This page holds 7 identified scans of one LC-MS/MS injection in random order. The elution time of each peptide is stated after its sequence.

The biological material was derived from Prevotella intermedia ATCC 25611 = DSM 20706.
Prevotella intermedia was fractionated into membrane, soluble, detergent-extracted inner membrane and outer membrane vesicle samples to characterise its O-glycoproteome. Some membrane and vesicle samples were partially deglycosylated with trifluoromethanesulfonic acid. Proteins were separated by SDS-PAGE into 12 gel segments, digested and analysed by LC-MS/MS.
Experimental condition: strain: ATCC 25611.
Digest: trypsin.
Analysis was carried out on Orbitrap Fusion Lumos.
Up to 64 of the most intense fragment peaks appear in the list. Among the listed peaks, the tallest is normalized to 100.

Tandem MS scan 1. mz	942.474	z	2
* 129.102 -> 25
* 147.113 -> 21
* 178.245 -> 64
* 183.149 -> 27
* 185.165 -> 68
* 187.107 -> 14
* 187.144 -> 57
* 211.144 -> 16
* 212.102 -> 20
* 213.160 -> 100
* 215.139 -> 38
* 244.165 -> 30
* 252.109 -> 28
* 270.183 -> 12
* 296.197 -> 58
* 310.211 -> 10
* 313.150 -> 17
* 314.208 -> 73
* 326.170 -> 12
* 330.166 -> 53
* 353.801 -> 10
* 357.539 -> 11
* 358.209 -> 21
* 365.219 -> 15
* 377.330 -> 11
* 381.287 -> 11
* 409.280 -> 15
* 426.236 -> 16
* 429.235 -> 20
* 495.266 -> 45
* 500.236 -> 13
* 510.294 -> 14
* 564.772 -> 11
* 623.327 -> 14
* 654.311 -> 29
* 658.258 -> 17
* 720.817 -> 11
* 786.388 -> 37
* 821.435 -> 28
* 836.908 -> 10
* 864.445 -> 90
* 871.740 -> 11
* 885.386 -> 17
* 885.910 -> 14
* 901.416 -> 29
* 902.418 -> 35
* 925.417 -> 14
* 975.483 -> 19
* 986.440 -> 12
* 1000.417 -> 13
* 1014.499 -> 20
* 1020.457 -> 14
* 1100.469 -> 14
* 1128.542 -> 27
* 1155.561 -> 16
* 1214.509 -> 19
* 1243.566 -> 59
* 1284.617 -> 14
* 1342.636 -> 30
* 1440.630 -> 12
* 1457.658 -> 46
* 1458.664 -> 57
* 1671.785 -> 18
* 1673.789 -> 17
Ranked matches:
- VLTIDVDNLDYQHNPK: 0.99
Interpreted peaks:
* 129.102 -> 25 <y1-H2O>
* 147.113 -> 21 <y1>
* 178.245 -> 64 <none>
* 183.149 -> 27 <none>
* 185.165 -> 68 <a2>
* 187.107 -> 14 <none>
* 187.144 -> 57 <internal LT-CO>
* 211.144 -> 16 <none>
* 212.102 -> 20 <internal NP>
* 213.160 -> 100 <b2>
* 215.139 -> 38 <internal LT>
* 244.165 -> 30 <y2>
* 252.109 -> 28 <internal HN>
* 270.183 -> 12 <none>
* 296.197 -> 58 <b3-H2O>
* 310.211 -> 10 <none>
* 313.150 -> 17 <none>
* 314.208 -> 73 <b3>
* 326.170 -> 12 <none>
* 330.166 -> 53 <internal TID>
* 353.801 -> 10 <none>
* 357.539 -> 11 <none>
* 358.209 -> 21 <y3>
* 365.219 -> 15 <none>
* 377.330 -> 11 <none>
* 381.287 -> 11 <none>
* 409.280 -> 15 <b4-H2O>
* 426.236 -> 16 <none>
* 429.235 -> 20 <internal TIDV>
* 495.266 -> 45 <y4>
* 500.236 -> 13 <none>
* 510.294 -> 14 <none>
* 564.772 -> 11 <y9^2+>
* 623.327 -> 14 <y5>
* 654.311 -> 29 <none>
* 658.258 -> 17 <none>
* 720.817 -> 11 <y12-NH3^2+>
* 786.388 -> 37 <y6>
* 821.435 -> 28 <none>
* 836.908 -> 10 <none>
* 864.445 -> 90 <none>
* 871.740 -> 11 <none>
* 885.386 -> 17 <none>
* 885.910 -> 14 <none>
* 901.416 -> 29 <y7>
* 902.418 -> 35 <none>
* 925.417 -> 14 <none>
* 975.483 -> 19 <none>
* 986.440 -> 12 <none>
* 1000.417 -> 13 <none>
* 1014.499 -> 20 <y8>
* 1020.457 -> 14 <none>
* 1100.469 -> 14 <none>
* 1128.542 -> 27 <y9>
* 1155.561 -> 16 <none>
* 1214.509 -> 19 <none>
* 1243.566 -> 59 <y10>
* 1284.617 -> 14 <none>
* 1342.636 -> 30 <y11>
* 1440.630 -> 12 <y12-NH3>
* 1457.658 -> 46 <y12>
* 1458.664 -> 57 <none>
* 1671.785 -> 18 <y14>
* 1673.789 -> 17 <none>
Looks chimeric with: LPNTSSEYQPISSDFAK (2+), giving b2 211.144, y3 365.219, b4 426.236, y6 654.311, y8 864.445, b9 1020.457, y10 1155.561, y11 1284.617, y13 1458.664
RT (min): 38.7

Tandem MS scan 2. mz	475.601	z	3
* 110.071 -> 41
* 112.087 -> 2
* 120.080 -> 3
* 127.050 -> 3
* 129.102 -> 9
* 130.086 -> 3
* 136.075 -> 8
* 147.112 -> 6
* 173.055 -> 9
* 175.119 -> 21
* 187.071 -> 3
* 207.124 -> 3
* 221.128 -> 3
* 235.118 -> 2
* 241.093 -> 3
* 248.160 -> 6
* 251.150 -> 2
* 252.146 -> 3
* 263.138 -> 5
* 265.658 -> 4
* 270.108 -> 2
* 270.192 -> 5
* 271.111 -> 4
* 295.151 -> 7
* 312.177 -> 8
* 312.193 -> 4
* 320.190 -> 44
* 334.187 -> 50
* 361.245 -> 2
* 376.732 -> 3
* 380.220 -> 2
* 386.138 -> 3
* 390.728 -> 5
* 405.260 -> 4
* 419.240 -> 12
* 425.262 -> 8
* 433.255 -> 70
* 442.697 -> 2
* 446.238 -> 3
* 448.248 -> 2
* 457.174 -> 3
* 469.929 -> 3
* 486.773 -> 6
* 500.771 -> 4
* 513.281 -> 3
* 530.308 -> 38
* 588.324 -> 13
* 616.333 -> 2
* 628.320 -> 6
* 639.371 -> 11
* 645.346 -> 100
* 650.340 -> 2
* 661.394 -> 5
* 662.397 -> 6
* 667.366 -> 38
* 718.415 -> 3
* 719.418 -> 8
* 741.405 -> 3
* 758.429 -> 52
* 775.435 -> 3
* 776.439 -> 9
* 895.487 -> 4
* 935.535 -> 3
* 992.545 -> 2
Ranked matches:
- RIYPHLGYIHR: 0.99
Interpreted peaks:
* 110.071 -> 41 <H immonium>
* 112.087 -> 2 <R-NH3 immonium>
* 120.080 -> 3 <none>
* 127.050 -> 3 <none>
* 129.102 -> 9 <none>
* 130.086 -> 3 <none>
* 136.075 -> 8 <Y immonium>
* 147.112 -> 6 <none>
* 173.055 -> 9 <none>
* 175.119 -> 21 <y1>
* 187.071 -> 3 <none>
* 207.124 -> 3 <internal PH-CO>
* 221.128 -> 3 <none>
* 235.118 -> 2 <internal PH>
* 241.093 -> 3 <none>
* 248.160 -> 6 <none>
* 251.150 -> 2 <internal HL>
* 252.146 -> 3 <none>
* 263.138 -> 5 <none>
* 265.658 -> 4 <b4^2+>
* 270.108 -> 2 <none>
* 270.192 -> 5 <b2>
* 271.111 -> 4 <none>
* 295.151 -> 7 <y2-NH3>
* 312.177 -> 8 <y2>
* 312.193 -> 4 <none>
* 320.190 -> 44 <none>
* 334.187 -> 50 <b5^2+>
* 361.245 -> 2 <none>
* 376.732 -> 3 <none>
* 380.220 -> 2 <none>
* 386.138 -> 3 <none>
* 390.728 -> 5 <b6^2+>
* 405.260 -> 4 <a3>
* 419.240 -> 12 <b7^2+>
* 425.262 -> 8 <y3>
* 433.255 -> 70 <b3>
* 442.697 -> 2 <none>
* 446.238 -> 3 <none>
* 448.248 -> 2 <y7^2+>
* 457.174 -> 3 <none>
* 469.929 -> 3 <p-NH3^3+>
* 486.773 -> 6 <none>
* 500.771 -> 4 <b8^2+>
* 513.281 -> 3 <b4-NH3>
* 530.308 -> 38 <b4>
* 588.324 -> 13 <y4>
* 616.333 -> 2 <none>
* 628.320 -> 6 <y5-NH3>
* 639.371 -> 11 <a5>
* 645.346 -> 100 <y5>
* 650.340 -> 2 <b5-NH3>
* 661.394 -> 5 <none>
* 662.397 -> 6 <none>
* 667.366 -> 38 <b5>
* 718.415 -> 3 <none>
* 719.418 -> 8 <none>
* 741.405 -> 3 <y6-NH3>
* 758.429 -> 52 <y6>
* 775.435 -> 3 <none>
* 776.439 -> 9 <none>
* 895.487 -> 4 <y7>
* 935.535 -> 3 <none>
* 992.545 -> 2 <y8>
RT (min): 27.0

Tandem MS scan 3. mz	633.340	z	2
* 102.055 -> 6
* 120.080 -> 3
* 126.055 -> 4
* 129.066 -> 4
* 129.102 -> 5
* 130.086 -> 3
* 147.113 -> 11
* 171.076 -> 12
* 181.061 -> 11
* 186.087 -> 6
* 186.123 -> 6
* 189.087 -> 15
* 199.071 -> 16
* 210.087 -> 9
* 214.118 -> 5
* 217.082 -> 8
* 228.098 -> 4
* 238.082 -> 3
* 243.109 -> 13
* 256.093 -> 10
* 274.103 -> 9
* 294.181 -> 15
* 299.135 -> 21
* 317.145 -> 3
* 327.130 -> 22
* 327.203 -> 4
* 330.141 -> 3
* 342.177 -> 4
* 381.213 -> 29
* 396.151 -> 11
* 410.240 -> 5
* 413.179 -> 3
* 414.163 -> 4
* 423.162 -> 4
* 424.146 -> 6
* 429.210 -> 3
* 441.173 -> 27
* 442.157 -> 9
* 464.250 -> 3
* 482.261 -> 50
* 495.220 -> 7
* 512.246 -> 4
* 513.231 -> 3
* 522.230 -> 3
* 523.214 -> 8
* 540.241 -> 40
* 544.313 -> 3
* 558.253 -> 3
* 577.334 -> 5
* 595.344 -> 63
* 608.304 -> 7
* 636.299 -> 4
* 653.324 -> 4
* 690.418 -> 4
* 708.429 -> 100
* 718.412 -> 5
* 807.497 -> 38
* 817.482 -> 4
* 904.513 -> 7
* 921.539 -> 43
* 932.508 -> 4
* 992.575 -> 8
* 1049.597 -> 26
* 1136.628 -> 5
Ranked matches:
- ESGANVLLTSFK: 0.99
Interpreted peaks:
* 102.055 -> 6 <a1>
* 120.080 -> 3 <F immonium>
* 126.055 -> 4 <none>
* 129.066 -> 4 <internal GA>
* 129.102 -> 5 <y1-H2O>
* 130.086 -> 3 <y1-NH3>
* 147.113 -> 11 <y1>
* 171.076 -> 12 <none>
* 181.061 -> 11 <none>
* 186.087 -> 6 <internal AN>
* 186.123 -> 6 <internal NV-CO>
* 189.087 -> 15 <a2>
* 199.071 -> 16 <b2-H2O>
* 210.087 -> 9 <none>
* 214.118 -> 5 <internal NV>
* 217.082 -> 8 <b2>
* 228.098 -> 4 <none>
* 238.082 -> 3 <none>
* 243.109 -> 13 <internal GAN>
* 256.093 -> 10 <b3-H2O>
* 274.103 -> 9 <b3>
* 294.181 -> 15 <y2>
* 299.135 -> 21 <none>
* 317.145 -> 3 <none>
* 327.130 -> 22 <b4-H2O>
* 327.203 -> 4 <internal NVL>
* 330.141 -> 3 <internal SGAN>
* 342.177 -> 4 <internal GANV>
* 381.213 -> 29 <y3>
* 396.151 -> 11 <none>
* 410.240 -> 5 <none>
* 413.179 -> 3 <none>
* 414.163 -> 4 <none>
* 423.162 -> 4 <none>
* 424.146 -> 6 <none>
* 429.210 -> 3 <none>
* 441.173 -> 27 <b5-H2O>
* 442.157 -> 9 <b5-NH3>
* 464.250 -> 3 <y4-H2O>
* 482.261 -> 50 <y4>
* 495.220 -> 7 <none>
* 512.246 -> 4 <none>
* 513.231 -> 3 <none>
* 522.230 -> 3 <none>
* 523.214 -> 8 <none>
* 540.241 -> 40 <b6-H2O>
* 544.313 -> 3 <none>
* 558.253 -> 3 <b6>
* 577.334 -> 5 <y5-H2O>
* 595.344 -> 63 <y5>
* 608.304 -> 7 <none>
* 636.299 -> 4 <none>
* 653.324 -> 4 <b7-H2O>
* 690.418 -> 4 <y6-H2O>
* 708.429 -> 100 <y6>
* 718.412 -> 5 <none>
* 807.497 -> 38 <y7>
* 817.482 -> 4 <none>
* 904.513 -> 7 <y8-NH3>
* 921.539 -> 43 <y8>
* 932.508 -> 4 <none>
* 992.575 -> 8 <y9>
* 1049.597 -> 26 <y10>
* 1136.628 -> 5 <y11>
RT (min): 42.3

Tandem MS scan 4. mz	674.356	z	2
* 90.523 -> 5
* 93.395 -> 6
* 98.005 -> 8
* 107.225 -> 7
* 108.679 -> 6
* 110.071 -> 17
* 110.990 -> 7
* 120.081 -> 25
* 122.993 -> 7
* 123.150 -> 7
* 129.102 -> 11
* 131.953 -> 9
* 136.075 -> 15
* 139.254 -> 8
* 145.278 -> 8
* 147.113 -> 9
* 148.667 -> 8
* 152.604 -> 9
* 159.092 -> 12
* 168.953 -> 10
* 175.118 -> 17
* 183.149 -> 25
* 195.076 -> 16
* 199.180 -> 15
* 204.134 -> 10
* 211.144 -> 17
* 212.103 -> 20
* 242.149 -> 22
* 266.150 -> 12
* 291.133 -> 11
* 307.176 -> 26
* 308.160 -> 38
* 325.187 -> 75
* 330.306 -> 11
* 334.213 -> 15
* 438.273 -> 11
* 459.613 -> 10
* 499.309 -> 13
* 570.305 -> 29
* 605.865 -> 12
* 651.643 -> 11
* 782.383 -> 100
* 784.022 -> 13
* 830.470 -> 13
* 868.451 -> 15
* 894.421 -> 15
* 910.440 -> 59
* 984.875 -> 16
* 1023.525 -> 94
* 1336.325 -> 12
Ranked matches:
- NPIIQPDFTFR: 0.99
Interpreted peaks:
* 90.523 -> 5 <none>
* 93.395 -> 6 <none>
* 98.005 -> 8 <none>
* 107.225 -> 7 <none>
* 108.679 -> 6 <none>
* 110.071 -> 17 <none>
* 110.990 -> 7 <none>
* 120.081 -> 25 <F immonium>
* 122.993 -> 7 <none>
* 123.150 -> 7 <none>
* 129.102 -> 11 <none>
* 131.953 -> 9 <none>
* 136.075 -> 15 <none>
* 139.254 -> 8 <none>
* 145.278 -> 8 <none>
* 147.113 -> 9 <none>
* 148.667 -> 8 <none>
* 152.604 -> 9 <none>
* 159.092 -> 12 <none>
* 168.953 -> 10 <none>
* 175.118 -> 17 <y1>
* 183.149 -> 25 <internal PI-CO>
* 195.076 -> 16 <b2-NH3>
* 199.180 -> 15 <none>
* 204.134 -> 10 <none>
* 211.144 -> 17 <internal PI>
* 212.103 -> 20 <b2>
* 242.149 -> 22 <internal IQ>
* 266.150 -> 12 <none>
* 291.133 -> 11 <none>
* 307.176 -> 26 <b3-H2O>
* 308.160 -> 38 <b3-NH3>
* 325.187 -> 75 <b3>
* 330.306 -> 11 <none>
* 334.213 -> 15 <none>
* 438.273 -> 11 <b4>
* 459.613 -> 10 <none>
* 499.309 -> 13 <none>
* 570.305 -> 29 <y4>
* 605.865 -> 12 <none>
* 651.643 -> 11 <none>
* 782.383 -> 100 <y6>
* 784.022 -> 13 <none>
* 830.470 -> 13 <none>
* 868.451 -> 15 <none>
* 894.421 -> 15 <none>
* 910.440 -> 59 <y7>
* 984.875 -> 16 <none>
* 1023.525 -> 94 <y8>
* 1336.325 -> 12 <none>
RT (min): 45.7

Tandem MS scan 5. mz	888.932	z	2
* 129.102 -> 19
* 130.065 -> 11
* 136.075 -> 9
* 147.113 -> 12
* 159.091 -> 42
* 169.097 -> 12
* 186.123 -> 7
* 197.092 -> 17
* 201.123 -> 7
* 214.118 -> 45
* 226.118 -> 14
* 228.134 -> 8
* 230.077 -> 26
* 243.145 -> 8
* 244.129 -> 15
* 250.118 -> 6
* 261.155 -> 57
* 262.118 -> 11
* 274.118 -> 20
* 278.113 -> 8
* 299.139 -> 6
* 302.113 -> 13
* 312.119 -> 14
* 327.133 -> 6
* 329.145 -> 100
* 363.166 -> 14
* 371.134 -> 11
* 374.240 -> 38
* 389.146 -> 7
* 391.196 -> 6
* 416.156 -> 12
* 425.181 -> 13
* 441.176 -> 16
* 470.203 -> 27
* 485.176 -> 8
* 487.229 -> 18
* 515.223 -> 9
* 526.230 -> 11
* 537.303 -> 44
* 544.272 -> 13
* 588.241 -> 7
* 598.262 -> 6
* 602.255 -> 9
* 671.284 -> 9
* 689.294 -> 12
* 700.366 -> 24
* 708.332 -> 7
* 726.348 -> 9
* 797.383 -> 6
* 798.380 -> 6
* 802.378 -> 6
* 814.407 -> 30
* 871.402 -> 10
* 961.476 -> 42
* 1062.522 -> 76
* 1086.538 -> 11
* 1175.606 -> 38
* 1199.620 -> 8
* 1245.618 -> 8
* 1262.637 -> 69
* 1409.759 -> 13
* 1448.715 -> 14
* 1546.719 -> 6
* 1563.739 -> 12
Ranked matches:
- VNDWSLTFNYYINK: 0.99
Interpreted peaks:
* 129.102 -> 19 <y1-H2O>
* 130.065 -> 11 <none>
* 136.075 -> 9 <Y immonium>
* 147.113 -> 12 <y1>
* 159.091 -> 42 <W immonium>
* 169.097 -> 12 <none>
* 186.123 -> 7 <a2>
* 197.092 -> 17 <b2-NH3>
* 201.123 -> 7 <internal SL>
* 214.118 -> 45 <b2>
* 226.118 -> 14 <none>
* 228.134 -> 8 <internal IN>
* 230.077 -> 26 <internal ND>
* 243.145 -> 8 <y2-H2O>
* 244.129 -> 15 <y2-NH3>
* 250.118 -> 6 <internal NY-CO>
* 261.155 -> 57 <y2>
* 262.118 -> 11 <internal FN>
* 274.118 -> 20 <internal WS>
* 278.113 -> 8 <internal NY>
* 299.139 -> 6 <internal YY-CO>
* 302.113 -> 13 <internal DW>
* 312.119 -> 14 <b3-NH3>
* 327.133 -> 6 <internal YY>
* 329.145 -> 100 <b3>
* 363.166 -> 14 <internal TFN>
* 371.134 -> 11 <internal DWS-H2O>
* 374.240 -> 38 <y3>
* 389.146 -> 7 <internal DWS>
* 391.196 -> 6 <internal YIN>
* 416.156 -> 12 <internal NDW>
* 425.181 -> 13 <internal FNY>
* 441.176 -> 16 <internal NYY>
* 470.203 -> 27 <none>
* 485.176 -> 8 <none>
* 487.229 -> 18 <a4>
* 515.223 -> 9 <b4>
* 526.230 -> 11 <internal TFNY>
* 537.303 -> 44 <y4>
* 544.272 -> 13 <none>
* 588.241 -> 7 <internal FNYY>
* 598.262 -> 6 <none>
* 602.255 -> 9 <b5>
* 671.284 -> 9 <none>
* 689.294 -> 12 <none>
* 700.366 -> 24 <y5>
* 708.332 -> 7 <none>
* 726.348 -> 9 <none>
* 797.383 -> 6 <y6-NH3>
* 798.380 -> 6 <b7-H2O>
* 802.378 -> 6 <none>
* 814.407 -> 30 <y6>
* 871.402 -> 10 <none>
* 961.476 -> 42 <y7>
* 1062.522 -> 76 <y8>
* 1086.538 -> 11 <none>
* 1175.606 -> 38 <y9>
* 1199.620 -> 8 <none>
* 1245.618 -> 8 <y10-NH3>
* 1262.637 -> 69 <y10>
* 1409.759 -> 13 <none>
* 1448.715 -> 14 <y11>
* 1546.719 -> 6 <y12-NH3>
* 1563.739 -> 12 <y12>
RT (min): 50.1

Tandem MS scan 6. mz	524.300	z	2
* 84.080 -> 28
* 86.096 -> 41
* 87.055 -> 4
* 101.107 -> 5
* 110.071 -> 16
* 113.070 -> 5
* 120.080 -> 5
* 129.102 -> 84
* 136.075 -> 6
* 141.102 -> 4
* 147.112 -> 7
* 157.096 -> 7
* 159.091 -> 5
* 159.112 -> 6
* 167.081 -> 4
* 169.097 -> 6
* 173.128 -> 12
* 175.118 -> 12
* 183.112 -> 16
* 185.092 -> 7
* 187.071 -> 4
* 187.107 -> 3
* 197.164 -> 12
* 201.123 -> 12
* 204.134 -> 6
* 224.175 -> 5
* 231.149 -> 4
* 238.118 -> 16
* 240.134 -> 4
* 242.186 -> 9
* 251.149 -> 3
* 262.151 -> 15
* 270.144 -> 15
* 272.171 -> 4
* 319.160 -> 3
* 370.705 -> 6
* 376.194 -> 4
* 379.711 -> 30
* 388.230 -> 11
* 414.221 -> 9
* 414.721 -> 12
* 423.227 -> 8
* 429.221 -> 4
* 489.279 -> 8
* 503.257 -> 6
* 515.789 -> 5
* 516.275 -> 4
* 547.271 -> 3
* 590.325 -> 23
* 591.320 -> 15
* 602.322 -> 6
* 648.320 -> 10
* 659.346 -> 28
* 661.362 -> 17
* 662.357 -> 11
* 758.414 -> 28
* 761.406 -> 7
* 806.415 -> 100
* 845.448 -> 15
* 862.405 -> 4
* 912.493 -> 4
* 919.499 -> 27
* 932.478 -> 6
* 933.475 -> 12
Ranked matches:
- KIFGVDNVR: 0.99
Interpreted peaks:
* 84.080 -> 28 <K-NH3 immonium>
* 86.096 -> 41 <L/I immonium>
* 87.055 -> 4 <N immonium>
* 101.107 -> 5 <a1>
* 110.071 -> 16 <none>
* 113.070 -> 5 <none>
* 120.080 -> 5 <F immonium>
* 129.102 -> 84 <none>
* 136.075 -> 6 <none>
* 141.102 -> 4 <none>
* 147.112 -> 7 <none>
* 157.096 -> 7 <none>
* 159.091 -> 5 <none>
* 159.112 -> 6 <none>
* 167.081 -> 4 <none>
* 169.097 -> 6 <none>
* 173.128 -> 12 <none>
* 175.118 -> 12 <y1>
* 183.112 -> 16 <none>
* 185.092 -> 7 <none>
* 187.071 -> 4 <none>
* 187.107 -> 3 <none>
* 197.164 -> 12 <none>
* 201.123 -> 12 <none>
* 204.134 -> 6 <none>
* 224.175 -> 5 <b2-H2O>
* 231.149 -> 4 <none>
* 238.118 -> 16 <none>
* 240.134 -> 4 <none>
* 242.186 -> 9 <b2>
* 251.149 -> 3 <none>
* 262.151 -> 15 <none>
* 270.144 -> 15 <none>
* 272.171 -> 4 <none>
* 319.160 -> 3 <none>
* 370.705 -> 6 <none>
* 376.194 -> 4 <none>
* 379.711 -> 30 <none>
* 388.230 -> 11 <y3>
* 414.221 -> 9 <none>
* 414.721 -> 12 <none>
* 423.227 -> 8 <none>
* 429.221 -> 4 <none>
* 489.279 -> 8 <none>
* 503.257 -> 6 <y4>
* 515.789 -> 5 <p-NH3^2+>
* 516.275 -> 4 <none>
* 547.271 -> 3 <none>
* 590.325 -> 23 <none>
* 591.320 -> 15 <none>
* 602.322 -> 6 <y5>
* 648.320 -> 10 <none>
* 659.346 -> 28 <y6>
* 661.362 -> 17 <none>
* 662.357 -> 11 <none>
* 758.414 -> 28 <none>
* 761.406 -> 7 <none>
* 806.415 -> 100 <y7>
* 845.448 -> 15 <none>
* 862.405 -> 4 <none>
* 912.493 -> 4 <none>
* 919.499 -> 27 <y8>
* 932.478 -> 6 <none>
* 933.475 -> 12 <none>
Looks chimeric with: LSSPATLNSR (2+), giving b2 201.123, y2 262.151, y3 376.194, y4 489.279, y5 590.325, y6 661.362, y7 758.414, y8 845.448, y9 932.478
RT (min): 28.3

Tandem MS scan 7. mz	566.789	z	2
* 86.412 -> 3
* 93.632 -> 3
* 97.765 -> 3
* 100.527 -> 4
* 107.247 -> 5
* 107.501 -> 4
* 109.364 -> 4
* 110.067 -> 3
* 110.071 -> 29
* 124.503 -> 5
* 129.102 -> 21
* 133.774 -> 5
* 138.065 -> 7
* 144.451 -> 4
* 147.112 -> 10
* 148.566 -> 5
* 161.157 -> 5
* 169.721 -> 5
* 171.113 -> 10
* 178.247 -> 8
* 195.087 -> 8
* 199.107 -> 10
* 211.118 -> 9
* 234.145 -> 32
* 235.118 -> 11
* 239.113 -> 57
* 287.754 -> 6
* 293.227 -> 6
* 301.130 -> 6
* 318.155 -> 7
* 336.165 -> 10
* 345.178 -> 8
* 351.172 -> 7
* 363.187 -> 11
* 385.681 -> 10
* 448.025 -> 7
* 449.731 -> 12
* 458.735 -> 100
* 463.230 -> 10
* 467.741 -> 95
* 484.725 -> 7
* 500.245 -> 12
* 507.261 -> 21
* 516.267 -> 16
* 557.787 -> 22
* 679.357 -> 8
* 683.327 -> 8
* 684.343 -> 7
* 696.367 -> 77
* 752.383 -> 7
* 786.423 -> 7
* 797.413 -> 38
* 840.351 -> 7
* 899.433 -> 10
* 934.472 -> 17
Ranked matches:
- TPHTPVHESK: 0.99
Interpreted peaks:
* 86.412 -> 3 <none>
* 93.632 -> 3 <none>
* 97.765 -> 3 <none>
* 100.527 -> 4 <none>
* 107.247 -> 5 <none>
* 107.501 -> 4 <none>
* 109.364 -> 4 <none>
* 110.067 -> 3 <none>
* 110.071 -> 29 <H immonium>
* 124.503 -> 5 <none>
* 129.102 -> 21 <y1-H2O>
* 133.774 -> 5 <none>
* 138.065 -> 7 <none>
* 144.451 -> 4 <none>
* 147.112 -> 10 <y1>
* 148.566 -> 5 <none>
* 161.157 -> 5 <none>
* 169.721 -> 5 <none>
* 171.113 -> 10 <a2>
* 178.247 -> 8 <none>
* 195.087 -> 8 <none>
* 199.107 -> 10 <b2>
* 211.118 -> 9 <internal HT-CO>
* 234.145 -> 32 <y2>
* 235.118 -> 11 <internal PH>
* 239.113 -> 57 <internal HT>
* 287.754 -> 6 <none>
* 293.227 -> 6 <none>
* 301.130 -> 6 <none>
* 318.155 -> 7 <b3-H2O>
* 336.165 -> 10 <b3>
* 345.178 -> 8 <y3-H2O>
* 351.172 -> 7 <none>
* 363.187 -> 11 <y3>
* 385.681 -> 10 <none>
* 448.025 -> 7 <none>
* 449.731 -> 12 <none>
* 458.735 -> 100 <y8-H2O^2+>
* 463.230 -> 10 <internal PVHE>
* 467.741 -> 95 <y8^2+>
* 484.725 -> 7 <none>
* 500.245 -> 12 <y4>
* 507.261 -> 21 <y9-H2O^2+>
* 516.267 -> 16 <y9^2+>
* 557.787 -> 22 <p-H2O^2+>
* 679.357 -> 8 <none>
* 683.327 -> 8 <none>
* 684.343 -> 7 <none>
* 696.367 -> 77 <y6>
* 752.383 -> 7 <b7-H2O>
* 786.423 -> 7 <none>
* 797.413 -> 38 <y7>
* 840.351 -> 7 <none>
* 899.433 -> 10 <b8>
* 934.472 -> 17 <y8>
RT (min): 17.2